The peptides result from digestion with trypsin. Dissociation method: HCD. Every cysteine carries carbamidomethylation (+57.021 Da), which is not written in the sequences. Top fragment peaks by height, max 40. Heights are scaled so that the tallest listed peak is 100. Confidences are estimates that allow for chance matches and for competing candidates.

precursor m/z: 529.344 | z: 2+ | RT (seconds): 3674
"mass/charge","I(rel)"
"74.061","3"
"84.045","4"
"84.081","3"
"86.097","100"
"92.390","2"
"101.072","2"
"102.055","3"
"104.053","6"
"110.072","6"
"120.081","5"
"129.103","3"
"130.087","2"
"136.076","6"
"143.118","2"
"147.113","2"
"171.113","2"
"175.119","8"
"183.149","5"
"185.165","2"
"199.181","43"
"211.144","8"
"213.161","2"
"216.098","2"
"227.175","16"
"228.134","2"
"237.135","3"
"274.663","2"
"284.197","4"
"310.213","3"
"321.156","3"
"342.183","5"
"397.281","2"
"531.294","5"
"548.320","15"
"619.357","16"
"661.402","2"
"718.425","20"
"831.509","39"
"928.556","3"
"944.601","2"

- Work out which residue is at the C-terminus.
  That is arginine (R).

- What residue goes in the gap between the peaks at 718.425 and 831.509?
  Gap 113.084: leucine or isoleucine (L/I), residue mass 113.084.

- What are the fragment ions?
  175.119: y1 +R; 548.320: y4 +PLY; 274.663: y4++; 661.402: y5 +L; 718.425: y6 +G; 831.509: y7 +L; 944.601: y8 +I; 227.175: b2 +II; 397.281: b4 +LG; 321.156: y2-NH3; 531.294: y4-NH3; 199.181: a2; 143.118: int LG-CO; 171.113: int LG; 183.149: int LP-CO; 211.144: int LP; 284.197: int ILG; 86.097: imm(L/I); 136.076: imm(Y)

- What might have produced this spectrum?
    IILGLPLYR	secure

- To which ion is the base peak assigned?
  The ion at m/z 86.097 is imm(L/I), corresponding to the immonium ion of leucine or isoleucine.

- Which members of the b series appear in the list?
  b2 and b4.

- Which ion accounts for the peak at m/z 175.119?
  The ion observed at m/z 175.119 is y1. It represents the last residue (R), charge 1+.

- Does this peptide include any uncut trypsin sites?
  No missed sites.